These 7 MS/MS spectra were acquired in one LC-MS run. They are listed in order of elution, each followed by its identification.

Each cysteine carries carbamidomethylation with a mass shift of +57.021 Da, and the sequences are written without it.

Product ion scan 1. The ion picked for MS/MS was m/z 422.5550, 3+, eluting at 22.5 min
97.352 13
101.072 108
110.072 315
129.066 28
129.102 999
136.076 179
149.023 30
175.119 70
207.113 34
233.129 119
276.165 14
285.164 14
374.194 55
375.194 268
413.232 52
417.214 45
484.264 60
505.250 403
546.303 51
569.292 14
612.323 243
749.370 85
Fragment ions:
101.072: a2
110.072: imm H
129.066: b2
136.076: imm Y
175.119: y1
207.113: y3^2
276.165: y2
375.194: y6^2
413.232: y3
484.264: y4
505.250: y8^2
569.292: y9^2
612.323: y5
749.370: y6
Likeliest peptide: GAKPYHQAHTR (prob. 99%)
PTMs: none
Precursor mass error: +0.5 ppm
Intensity explained: 59%

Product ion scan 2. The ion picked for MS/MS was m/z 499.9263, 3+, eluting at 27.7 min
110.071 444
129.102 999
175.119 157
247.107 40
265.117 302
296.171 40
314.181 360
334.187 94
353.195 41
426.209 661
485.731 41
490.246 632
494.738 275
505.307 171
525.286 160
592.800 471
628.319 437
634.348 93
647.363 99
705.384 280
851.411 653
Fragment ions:
110.071: imm H
175.119: y1
296.171: b4-H2O
314.181: b4
334.187: internal PVH
426.209: y7^2
485.731: y8-H2O^2
494.738: y8^2
525.286: y4
592.800: y10^2
628.319: y11^2
647.363: b7
851.411: y7
Likeliest peptide: GGKAPVHPNDHVNR (prob. 90%)
PTMs: none
Precursor mass error: -1.7 ppm
Intensity explained: 60%

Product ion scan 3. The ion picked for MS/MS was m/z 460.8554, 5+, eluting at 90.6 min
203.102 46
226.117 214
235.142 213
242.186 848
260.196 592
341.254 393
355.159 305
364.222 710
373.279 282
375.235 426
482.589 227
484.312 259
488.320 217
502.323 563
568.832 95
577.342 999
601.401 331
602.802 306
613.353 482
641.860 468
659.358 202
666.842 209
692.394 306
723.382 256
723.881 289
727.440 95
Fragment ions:
226.117: internal QP
242.186: b2
260.196: y2
341.254: b3
355.159: internal PQE
364.222: y6^2
373.279: y3
482.589: b14^3
484.312: y4-H2O
502.323: y4
613.353: y5-NH3
659.358: b13^2
723.382: b14^2
723.881: b14^2 iso1
727.440: y6
Likeliest peptide: LKVYAGAAHPHTAQQPQELKI (prob. 90%)
PTMs: none
Precursor mass error: -1.3 ppm
Intensity explained: 61%

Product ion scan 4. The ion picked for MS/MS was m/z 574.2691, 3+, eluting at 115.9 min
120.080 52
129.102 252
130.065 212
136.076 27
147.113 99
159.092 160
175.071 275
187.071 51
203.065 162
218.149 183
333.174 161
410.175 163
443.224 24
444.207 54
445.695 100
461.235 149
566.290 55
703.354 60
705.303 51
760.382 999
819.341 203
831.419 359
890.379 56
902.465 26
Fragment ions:
129.102: y1-H2O
147.113: y1
159.092: imm W
175.071: a2
187.071: internal GE
203.065: b2
218.149: y2
333.174: y3
410.175: b7^2
443.224: y4-H2O
444.207: y4-NH3
445.695: b8^2
461.235: y4
703.354: y6
705.303: b6
760.382: y7
819.341: b7
831.419: y8
890.379: b8
902.465: y9
Likeliest peptide: DSGKMWNAAGELQDAK (prob. 99%)
PTMs: none
Precursor mass error: -1.8 ppm
Intensity explained: 91%

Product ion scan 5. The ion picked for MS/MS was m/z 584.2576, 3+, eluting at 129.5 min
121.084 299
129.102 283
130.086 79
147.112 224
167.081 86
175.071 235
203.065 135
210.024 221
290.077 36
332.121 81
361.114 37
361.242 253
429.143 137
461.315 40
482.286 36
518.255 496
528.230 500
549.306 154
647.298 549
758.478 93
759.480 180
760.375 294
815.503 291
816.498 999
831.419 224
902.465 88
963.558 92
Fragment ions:
129.102: y1-H2O
130.086: y1-NH3
147.112: y1
332.121: b3
361.114: internal CEA
429.143: b4-H2O
518.255: y5
647.298: y6
760.375: y7
831.419: y8
902.465: y9
Likeliest peptide: EMADLCEAALEGNAEK (prob. 90%)
PTMs: only the fixed ones
Precursor mass error: -2.3 ppm
Intensity explained: 41%

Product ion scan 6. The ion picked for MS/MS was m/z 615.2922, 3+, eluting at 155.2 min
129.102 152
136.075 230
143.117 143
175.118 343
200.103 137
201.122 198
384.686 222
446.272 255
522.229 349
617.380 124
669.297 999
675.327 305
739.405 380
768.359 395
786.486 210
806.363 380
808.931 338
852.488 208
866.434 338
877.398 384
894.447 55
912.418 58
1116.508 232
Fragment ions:
129.102: y1-H2O
200.103: internal AQ
384.686: b7^2
522.229: b5
669.297: b6
675.327: y6
768.359: b7
806.363: y7
877.398: y8
Likeliest peptide: HESPAFVAQAMADNLDK (prob. 90%)
PTMs: none
Precursor mass error: -1.2 ppm
Intensity explained: 52%

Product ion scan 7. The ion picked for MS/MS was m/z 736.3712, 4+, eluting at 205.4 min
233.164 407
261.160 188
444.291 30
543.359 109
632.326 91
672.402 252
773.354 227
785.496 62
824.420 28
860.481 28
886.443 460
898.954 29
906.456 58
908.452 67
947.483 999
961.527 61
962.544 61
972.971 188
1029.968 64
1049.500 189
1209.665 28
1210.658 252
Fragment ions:
444.291: y4
543.359: y5
672.402: y6
773.354: b6
785.496: y7
886.443: b7
898.954: y16^2
947.483: y17^2
1029.968: b17^2
1049.500: b8
1210.658: y11
Likeliest peptide: DRLMEQLYPGDEERDPNVIEVLVGR (prob. 90%)
PTMs: none
Precursor mass error: -1.6 ppm
Intensity explained: 69%

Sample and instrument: This one is from Pseudomonas putida KT2440. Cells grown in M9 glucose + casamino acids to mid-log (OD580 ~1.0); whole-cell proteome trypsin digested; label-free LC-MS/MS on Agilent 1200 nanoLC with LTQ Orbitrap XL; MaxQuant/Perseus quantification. Proteolysis: trypsin. Spectra from LTQ Orbitrap XL.